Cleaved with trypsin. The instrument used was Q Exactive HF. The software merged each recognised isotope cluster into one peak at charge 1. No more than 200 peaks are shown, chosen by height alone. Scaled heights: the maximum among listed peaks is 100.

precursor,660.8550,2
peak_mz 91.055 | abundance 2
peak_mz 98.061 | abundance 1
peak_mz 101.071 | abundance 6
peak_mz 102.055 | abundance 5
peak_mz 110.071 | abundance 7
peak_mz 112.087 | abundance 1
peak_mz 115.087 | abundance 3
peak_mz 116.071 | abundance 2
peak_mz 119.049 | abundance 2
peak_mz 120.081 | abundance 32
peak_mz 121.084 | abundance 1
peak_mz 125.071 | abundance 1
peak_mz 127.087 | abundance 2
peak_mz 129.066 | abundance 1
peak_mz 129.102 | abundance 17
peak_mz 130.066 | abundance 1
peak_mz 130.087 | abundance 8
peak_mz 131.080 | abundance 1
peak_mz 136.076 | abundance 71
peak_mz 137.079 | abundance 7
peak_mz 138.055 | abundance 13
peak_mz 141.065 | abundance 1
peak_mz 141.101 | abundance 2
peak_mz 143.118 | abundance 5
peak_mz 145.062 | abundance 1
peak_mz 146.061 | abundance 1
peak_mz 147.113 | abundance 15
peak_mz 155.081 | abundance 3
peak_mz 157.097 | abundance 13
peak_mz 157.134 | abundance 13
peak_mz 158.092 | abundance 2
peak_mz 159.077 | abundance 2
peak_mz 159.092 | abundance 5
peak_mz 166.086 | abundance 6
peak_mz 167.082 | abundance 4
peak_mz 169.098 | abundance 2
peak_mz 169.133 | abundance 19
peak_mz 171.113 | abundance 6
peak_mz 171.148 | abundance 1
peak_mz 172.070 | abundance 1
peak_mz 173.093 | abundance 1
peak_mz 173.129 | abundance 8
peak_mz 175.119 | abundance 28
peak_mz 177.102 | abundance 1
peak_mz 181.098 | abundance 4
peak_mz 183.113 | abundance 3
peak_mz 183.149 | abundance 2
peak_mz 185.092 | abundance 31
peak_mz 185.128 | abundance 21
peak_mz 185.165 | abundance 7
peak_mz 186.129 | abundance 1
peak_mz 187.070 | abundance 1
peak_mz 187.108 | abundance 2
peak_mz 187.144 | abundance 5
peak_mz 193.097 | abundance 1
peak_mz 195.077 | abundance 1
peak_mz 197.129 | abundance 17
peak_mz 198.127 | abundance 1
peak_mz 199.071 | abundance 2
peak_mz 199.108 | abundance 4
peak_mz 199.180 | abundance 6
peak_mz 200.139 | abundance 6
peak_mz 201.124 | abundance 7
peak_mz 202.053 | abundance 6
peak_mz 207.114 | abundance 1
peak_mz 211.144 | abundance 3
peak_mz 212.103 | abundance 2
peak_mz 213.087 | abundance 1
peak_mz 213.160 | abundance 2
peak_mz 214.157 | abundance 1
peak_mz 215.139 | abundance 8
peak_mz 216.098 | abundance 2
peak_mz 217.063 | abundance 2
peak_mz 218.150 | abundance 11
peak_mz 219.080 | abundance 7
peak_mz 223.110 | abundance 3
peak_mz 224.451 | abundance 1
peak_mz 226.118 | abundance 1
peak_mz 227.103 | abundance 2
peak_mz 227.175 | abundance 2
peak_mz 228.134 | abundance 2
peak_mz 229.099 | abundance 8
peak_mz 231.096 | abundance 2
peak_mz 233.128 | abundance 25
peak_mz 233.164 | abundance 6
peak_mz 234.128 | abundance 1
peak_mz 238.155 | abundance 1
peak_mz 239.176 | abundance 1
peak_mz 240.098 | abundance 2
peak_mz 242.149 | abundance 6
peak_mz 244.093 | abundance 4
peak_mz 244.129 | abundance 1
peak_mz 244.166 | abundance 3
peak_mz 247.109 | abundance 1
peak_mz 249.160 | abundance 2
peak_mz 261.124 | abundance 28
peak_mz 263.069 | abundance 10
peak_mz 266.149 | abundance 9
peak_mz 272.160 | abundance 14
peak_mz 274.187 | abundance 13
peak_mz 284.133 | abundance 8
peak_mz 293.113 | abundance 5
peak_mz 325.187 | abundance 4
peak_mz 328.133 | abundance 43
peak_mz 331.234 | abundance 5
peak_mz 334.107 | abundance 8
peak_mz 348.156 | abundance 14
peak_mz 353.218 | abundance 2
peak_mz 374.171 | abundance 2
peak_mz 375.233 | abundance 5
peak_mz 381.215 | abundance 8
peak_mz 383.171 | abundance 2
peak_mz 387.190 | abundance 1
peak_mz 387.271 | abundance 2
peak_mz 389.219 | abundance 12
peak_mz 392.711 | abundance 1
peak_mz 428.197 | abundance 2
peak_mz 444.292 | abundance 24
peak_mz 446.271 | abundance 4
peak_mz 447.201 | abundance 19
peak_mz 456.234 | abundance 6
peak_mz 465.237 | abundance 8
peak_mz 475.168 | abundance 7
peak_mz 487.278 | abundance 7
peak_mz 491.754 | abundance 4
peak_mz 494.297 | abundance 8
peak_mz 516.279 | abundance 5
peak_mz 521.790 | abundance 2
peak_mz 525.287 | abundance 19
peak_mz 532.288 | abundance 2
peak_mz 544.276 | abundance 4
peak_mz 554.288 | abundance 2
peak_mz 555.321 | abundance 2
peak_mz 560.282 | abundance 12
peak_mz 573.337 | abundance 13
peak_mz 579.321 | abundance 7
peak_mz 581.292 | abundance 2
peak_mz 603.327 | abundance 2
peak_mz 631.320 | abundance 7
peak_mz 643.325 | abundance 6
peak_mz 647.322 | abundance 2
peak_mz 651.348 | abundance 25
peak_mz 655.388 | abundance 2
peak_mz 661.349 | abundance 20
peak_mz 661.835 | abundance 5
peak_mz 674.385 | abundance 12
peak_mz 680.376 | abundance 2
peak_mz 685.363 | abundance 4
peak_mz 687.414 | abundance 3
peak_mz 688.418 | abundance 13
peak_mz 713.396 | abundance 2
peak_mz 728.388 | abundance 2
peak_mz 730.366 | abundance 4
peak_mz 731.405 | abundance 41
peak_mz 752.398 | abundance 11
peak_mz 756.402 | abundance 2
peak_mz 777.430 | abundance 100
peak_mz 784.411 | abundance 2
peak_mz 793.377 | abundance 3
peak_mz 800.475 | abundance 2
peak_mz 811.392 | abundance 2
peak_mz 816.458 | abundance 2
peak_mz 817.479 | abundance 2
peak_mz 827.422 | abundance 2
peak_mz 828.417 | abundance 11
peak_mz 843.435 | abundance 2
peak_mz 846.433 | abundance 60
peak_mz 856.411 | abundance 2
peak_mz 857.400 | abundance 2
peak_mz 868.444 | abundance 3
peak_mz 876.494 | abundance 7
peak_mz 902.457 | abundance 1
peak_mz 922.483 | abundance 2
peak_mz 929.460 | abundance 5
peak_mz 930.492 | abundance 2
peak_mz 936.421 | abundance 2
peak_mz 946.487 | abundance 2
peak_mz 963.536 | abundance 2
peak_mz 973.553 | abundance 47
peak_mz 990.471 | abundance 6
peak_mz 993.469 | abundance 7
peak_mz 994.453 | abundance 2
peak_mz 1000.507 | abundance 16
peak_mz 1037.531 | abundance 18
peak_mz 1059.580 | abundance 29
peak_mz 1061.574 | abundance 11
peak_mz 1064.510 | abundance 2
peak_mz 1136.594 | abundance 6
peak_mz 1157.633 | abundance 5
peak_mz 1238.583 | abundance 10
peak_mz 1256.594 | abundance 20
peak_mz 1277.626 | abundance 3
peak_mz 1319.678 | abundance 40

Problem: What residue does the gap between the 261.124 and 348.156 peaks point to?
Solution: Gap 87.032: serine (S), residue mass 87.032.

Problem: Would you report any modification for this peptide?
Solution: None.

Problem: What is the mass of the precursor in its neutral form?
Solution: The calculation (m/z − 1.00728) × 2 returns 1319.695 Da.

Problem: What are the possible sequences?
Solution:
- YPSPVPWYIAK 0.99

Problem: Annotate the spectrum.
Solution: 147.11 y1 | 218.15 y2 | 331.23 y3 | 494.30 y4 | 680.38 y5 | 777.43 y6 | 389.22 y6²⁺ | 876.49 y7 | 973.55 y8 | 487.28 y8²⁺ | 1157.63 y10 | 579.32 y10²⁺ | 261.12 b2 | 348.16 b3 | 544.28 b5 | 990.47 b8 | 129.10 y1-H2O | 130.09 y1-NH3 | 200.14 y2-H2O | 201.12 y2-NH3 | 521.79 y9-H2O²⁺ | 233.13 a2 | 516.28 a5 | 381.22 int PSPV | 447.20 int PWY | 631.32 int PWYIA | 643.33 int PVPWY | 136.08 imm. Y | 159.09 imm. W | 137.08 imm. Y+i